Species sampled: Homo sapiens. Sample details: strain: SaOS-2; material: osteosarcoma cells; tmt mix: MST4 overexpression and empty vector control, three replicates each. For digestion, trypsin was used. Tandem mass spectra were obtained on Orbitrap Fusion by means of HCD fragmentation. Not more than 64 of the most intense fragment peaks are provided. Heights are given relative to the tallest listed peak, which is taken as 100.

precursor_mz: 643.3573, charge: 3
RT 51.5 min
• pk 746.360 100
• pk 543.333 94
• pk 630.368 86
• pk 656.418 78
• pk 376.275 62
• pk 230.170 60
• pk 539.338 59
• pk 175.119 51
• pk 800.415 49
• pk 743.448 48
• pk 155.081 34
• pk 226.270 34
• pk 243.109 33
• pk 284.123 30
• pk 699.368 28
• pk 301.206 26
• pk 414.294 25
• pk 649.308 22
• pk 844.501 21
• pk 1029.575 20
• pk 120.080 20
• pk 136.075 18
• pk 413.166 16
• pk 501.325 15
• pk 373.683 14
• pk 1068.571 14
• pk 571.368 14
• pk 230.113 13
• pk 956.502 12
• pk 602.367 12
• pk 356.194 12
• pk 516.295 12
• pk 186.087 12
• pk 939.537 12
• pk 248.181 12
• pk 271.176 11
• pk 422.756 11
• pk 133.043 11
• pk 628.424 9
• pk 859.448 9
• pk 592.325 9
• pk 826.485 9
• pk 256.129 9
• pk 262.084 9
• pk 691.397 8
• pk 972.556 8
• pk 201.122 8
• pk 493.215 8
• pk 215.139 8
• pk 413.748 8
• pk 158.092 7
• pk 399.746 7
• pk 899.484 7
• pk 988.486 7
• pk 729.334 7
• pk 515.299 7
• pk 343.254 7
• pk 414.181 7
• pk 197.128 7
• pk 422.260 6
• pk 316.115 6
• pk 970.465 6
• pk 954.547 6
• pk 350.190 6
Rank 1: [+229.1629]-ALSELTQGVTC[+57.0215]YK[+229.1629]
Probability: 99%
Competing matches: -
Chemical formula: C79[13C]8H144N18[15N]2O26S
Calculated monoisotopic mass: 1927.0490 Da
Mass error: +0.5 ppm
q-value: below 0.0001
Precursor neutral mass: 1927.050 Da
Stretches of unproven order: none
Peaks accounted for:
imm C(cam) 133.04
imm Y 136.08
intact tag 230.17
b1 301.21
y3(2+) 350.19
y1 376.28
b2 414.29
b3 501.33
y2 539.34
a4 602.37
b4 630.37
y3 699.37
b5 743.45
y4 800.42
b6-18 826.49
b6 844.50
y5 899.48
b7-18 954.55
y6 956.50
b7 972.56
b8 1029.58